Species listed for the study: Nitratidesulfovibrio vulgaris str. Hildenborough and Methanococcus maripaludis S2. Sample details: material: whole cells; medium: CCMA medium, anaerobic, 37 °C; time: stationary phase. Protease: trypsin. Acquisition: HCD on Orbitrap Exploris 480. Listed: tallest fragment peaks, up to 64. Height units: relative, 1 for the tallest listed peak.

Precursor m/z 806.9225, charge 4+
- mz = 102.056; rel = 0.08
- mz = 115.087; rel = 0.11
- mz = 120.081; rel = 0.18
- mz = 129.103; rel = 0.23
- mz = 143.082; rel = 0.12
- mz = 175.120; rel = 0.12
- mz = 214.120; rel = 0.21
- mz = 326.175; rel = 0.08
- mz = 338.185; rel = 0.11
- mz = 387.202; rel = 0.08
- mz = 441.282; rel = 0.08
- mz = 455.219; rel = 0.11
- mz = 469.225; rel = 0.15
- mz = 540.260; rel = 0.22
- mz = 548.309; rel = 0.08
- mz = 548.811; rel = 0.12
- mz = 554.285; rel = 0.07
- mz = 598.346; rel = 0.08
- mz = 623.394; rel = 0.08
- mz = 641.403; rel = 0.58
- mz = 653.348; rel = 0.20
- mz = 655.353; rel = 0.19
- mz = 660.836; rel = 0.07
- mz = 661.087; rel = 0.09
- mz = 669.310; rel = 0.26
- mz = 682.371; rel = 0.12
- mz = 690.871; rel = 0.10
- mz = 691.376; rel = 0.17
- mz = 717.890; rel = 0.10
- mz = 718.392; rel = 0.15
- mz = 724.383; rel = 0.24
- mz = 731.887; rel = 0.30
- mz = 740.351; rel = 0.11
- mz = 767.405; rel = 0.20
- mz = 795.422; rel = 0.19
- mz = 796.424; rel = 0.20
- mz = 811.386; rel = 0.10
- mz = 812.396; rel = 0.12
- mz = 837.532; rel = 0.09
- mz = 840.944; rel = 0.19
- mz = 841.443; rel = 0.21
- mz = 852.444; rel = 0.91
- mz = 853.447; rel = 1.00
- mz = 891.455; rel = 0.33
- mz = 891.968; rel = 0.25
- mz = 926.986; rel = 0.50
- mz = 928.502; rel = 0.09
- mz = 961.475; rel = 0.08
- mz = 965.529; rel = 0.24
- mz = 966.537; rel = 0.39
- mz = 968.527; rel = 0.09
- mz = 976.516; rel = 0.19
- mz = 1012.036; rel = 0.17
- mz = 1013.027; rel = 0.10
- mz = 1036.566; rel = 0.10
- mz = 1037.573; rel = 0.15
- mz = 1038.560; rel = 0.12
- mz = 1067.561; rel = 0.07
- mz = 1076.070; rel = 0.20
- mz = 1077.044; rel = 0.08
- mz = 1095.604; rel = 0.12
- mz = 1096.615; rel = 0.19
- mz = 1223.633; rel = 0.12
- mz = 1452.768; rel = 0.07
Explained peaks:
| m/z | ion |
|---|---|
| 102.056 | a1 |
| 120.081 | imm(F) |
| 175.120 | y1 |
| 731.887 | y12++ |
| 767.405 | y13++ |
| 840.944 | y14++ |
| 841.443 | y14++ isotope |
| 891.455 | y15++ |
| 926.986 | y16++ |
| 961.475 | b9 |
| 976.516 | y17++ |
| 1012.036 | y18++ |
| 1067.561 | y19-NH3++ |
| 1076.070 | y19++ |
| 1452.768 | b27-NH3++ |
Sequence: EFGVTLENALQAVATFAPMPHRLEQVAER [strong]
Mods: none
Chemical formula: C143H226N40O43S
Share of listed intensity explained: 24%
Backbone bonds with an ion: 10 of 28
Source protein: UDP-N-acetylmuramoylalanine--D-glutamate ligase (murD, Q728U6)
Location: 277-305
Order not shown by the fragments: E1-A9, P18-E28
Likely also present: KVNVTVPVEEVDAALGAAIAMYR/3 at m/z 806.11, with y2 338.185, b4 441.282, y3 469.225, y4 540.260, b6 641.403, y5 653.348, y6 724.383, y7 795.422, y8 852.444, y9 965.529, y10 1036.566, b10 1095.604